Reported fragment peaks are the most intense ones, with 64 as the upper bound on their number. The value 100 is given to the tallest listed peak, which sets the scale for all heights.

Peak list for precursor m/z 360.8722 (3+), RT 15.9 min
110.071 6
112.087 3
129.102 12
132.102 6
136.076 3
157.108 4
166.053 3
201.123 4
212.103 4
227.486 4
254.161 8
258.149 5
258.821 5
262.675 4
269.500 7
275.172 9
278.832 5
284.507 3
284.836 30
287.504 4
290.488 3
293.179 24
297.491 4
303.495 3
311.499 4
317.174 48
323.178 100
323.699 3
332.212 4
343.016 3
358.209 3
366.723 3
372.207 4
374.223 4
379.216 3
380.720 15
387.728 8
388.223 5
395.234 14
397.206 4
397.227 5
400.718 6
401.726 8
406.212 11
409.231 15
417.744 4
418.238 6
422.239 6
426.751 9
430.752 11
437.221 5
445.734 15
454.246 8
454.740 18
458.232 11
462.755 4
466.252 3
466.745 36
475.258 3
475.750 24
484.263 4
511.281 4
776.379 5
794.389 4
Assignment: RPRRPNGDI
Match confidence: 0.98
Modifications: none
Formula: C44H77N19O13
Calculated mass: 1079.5948 Da
Mass error: -0.0 ppm
Bond coverage: 5 of 8
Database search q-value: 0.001
Protein match: Integrin beta-4 (ITGB4, P16144)
Residues: 1663-1671
Taxon: Homo sapiens
Precursor neutral mass: 1079.595 Da
Residues whose order the peaks leave open: R3-P5, N6-G7
Matched peaks:
mz,ion
112.087,imm R-NH3
132.102,y1
254.161,b2
275.172,b4-NH3 2+
323.699,b5-NH3 2+
332.212,b5 2+
380.720,b6-NH3 2+
409.231,b7-NH3 2+
417.744,b7 2+
454.246,y8-NH3 2+
462.755,y8 2+
466.252,b8-H2O 2+
466.745,b8-NH3 2+
475.258,b8 2+

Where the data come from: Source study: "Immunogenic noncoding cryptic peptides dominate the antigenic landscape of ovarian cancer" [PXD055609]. Sampled organism(s): Homo sapiens. Recorded for this sample: clinical group: metastatic ovarian cancer; extract: HLA class I immunopeptidome. Was there a digestion step? No, the peptides were measured without protease treatment. Fragment spectra were generated by HCD and measured on Orbitrap Eclipse.